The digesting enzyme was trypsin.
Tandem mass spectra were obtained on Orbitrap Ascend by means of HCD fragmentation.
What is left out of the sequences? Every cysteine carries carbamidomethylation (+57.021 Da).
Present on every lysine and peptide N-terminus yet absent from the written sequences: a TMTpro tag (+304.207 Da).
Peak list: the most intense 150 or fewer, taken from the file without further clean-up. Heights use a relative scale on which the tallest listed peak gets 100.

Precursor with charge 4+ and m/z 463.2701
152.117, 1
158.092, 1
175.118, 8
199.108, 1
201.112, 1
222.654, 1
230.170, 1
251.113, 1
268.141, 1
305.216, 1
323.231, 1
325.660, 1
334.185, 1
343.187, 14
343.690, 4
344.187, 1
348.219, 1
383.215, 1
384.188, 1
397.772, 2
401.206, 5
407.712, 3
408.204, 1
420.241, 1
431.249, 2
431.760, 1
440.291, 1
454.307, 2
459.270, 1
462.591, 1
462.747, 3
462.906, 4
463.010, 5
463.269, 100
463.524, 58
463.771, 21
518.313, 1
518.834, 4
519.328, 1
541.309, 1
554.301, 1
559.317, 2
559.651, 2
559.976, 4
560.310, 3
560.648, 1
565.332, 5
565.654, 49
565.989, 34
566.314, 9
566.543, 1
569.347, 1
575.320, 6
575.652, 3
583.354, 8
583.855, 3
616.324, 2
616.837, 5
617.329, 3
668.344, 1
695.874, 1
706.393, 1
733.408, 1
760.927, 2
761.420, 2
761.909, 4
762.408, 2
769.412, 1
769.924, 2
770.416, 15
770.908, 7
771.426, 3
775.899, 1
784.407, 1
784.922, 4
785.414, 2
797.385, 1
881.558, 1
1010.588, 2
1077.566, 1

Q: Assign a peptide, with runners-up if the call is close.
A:
1. GKLEEQRPER (high, 99%)

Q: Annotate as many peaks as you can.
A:
mz,ion
158.092,y1-NH3
175.118,y1
201.112,y3(2+)
334.185,y5-H2O(2+)
343.187,y5(2+)
343.690,y5(2+) M+1
384.188,y3-NH3
397.772,b2(2+)
401.206,y3
407.712,y6(2+)
454.307,b3(2+)
463.269,precursor(4+)
463.524,precursor(4+) M+1
463.771,precursor(4+) M+2
518.834,b4(2+)
559.317,b9(3+)
559.651,b9(3+) M+1
583.354,b5(2+)
583.855,b5(2+) M+1
668.344,y5-NH3
797.385,y6-NH3

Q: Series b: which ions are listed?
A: b2, b3, b4, b5 and b9.

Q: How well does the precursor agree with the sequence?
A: Theory gives m/z 463.2739; the error is then -8.3 ppm.